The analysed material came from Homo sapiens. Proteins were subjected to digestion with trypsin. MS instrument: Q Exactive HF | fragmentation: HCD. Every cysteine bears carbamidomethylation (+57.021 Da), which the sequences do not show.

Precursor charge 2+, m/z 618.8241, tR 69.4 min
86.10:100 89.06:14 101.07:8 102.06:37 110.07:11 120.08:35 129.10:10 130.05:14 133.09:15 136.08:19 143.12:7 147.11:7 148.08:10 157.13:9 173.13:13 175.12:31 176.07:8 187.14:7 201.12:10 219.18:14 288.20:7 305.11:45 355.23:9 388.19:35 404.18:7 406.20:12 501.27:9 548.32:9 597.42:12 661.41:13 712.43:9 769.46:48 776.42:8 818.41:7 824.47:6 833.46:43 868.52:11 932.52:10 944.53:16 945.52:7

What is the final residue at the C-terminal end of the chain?
It is arginine (R).

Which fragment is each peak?
175.12 y1; 288.20 y2; 548.32 y4; 661.41 y5; 776.42 y6; 833.46 y7; 932.52 y8; 176.07 b1; 305.11 b2; 404.18 b3; 712.43 y6-CH4SO; 868.52 y8-CH4SO; 148.08 a1; 86.10 Imm-L/I; 102.06 Imm-E; 120.08 Imm-F

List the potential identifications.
{"[+27.9949]-FEVGDIM[+15.9949]LIR": 0.85}